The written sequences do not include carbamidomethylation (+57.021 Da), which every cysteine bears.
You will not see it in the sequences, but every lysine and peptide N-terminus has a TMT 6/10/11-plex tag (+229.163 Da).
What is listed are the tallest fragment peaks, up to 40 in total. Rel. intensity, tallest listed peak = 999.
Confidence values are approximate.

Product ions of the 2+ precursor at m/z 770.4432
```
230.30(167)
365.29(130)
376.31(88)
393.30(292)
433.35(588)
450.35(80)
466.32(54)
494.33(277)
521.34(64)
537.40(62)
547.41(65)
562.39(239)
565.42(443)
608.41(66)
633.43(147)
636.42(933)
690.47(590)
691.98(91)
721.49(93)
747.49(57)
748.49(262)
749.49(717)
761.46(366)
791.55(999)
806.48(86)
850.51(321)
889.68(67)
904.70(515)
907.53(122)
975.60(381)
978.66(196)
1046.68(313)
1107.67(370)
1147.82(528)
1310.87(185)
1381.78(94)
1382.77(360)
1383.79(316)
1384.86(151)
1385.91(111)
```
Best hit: YTAAITGAEGK - near certain
Modified residues: only the fixed ones; Molecular formula: C63[13C]8H116N14[15N]2O21; Precursor error: +0.5 ppm; Bonds covered: 10 of 10; From protein: Small ribosomal subunit protein bS6 (rpsF, P0A4D1); Precursor neutral mass: 1538.872 Da
Matched peaks:
791.55,y6+
636.42,b4+
749.49,b5+
690.47,y5+
433.35,y2+
1147.82,y10+
904.70,y7+
565.42,b3+
975.60,y8+
1107.67,b9+
761.46,parent-H2O++
850.51,b6+
1046.68,y9+
393.30,b1+
494.33,b2+
562.39,y3+
978.66,b8+
633.43,y4+
365.29,a1+
907.53,b7+
721.49,a5+
376.31,y1+
889.68,b7-H2O+
608.41,a4+
547.41,b3-H2O+
537.40,a3+
466.32,a2+

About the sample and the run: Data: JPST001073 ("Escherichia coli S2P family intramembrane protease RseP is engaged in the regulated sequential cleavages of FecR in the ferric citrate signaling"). The sample was sourced from Escherichia coli. The study searched for new substrates and physiological roles of the E. coli intramembrane protease RseP. Membrane fractions from a ΔrseA ΔrseP strain expressing wild-type RseP or the proteolytically inactive RseP(E23Q) (three biological replicates each) were compared by TMT 6-plex quantitative proteomics. Conditions of this sample: strain: K-12 ΔrseA ΔrseP (KK377); material: cells; extract: membrane fraction; medium: L broth with 0.4% glucose, 1 mM IPTG, 1 mM cAMP; time: mid-log phase; method: TMT 6-plex, SPS-MS3, Orbitrap Fusion Lumos, CID ion trap MS2; tmt channels: RseP wild type and RseP(E23Q) mutant, 3 replicates each. Peptides were generated by digestion with trypsin. MS2 resolution: low (0.5 m/z tolerance).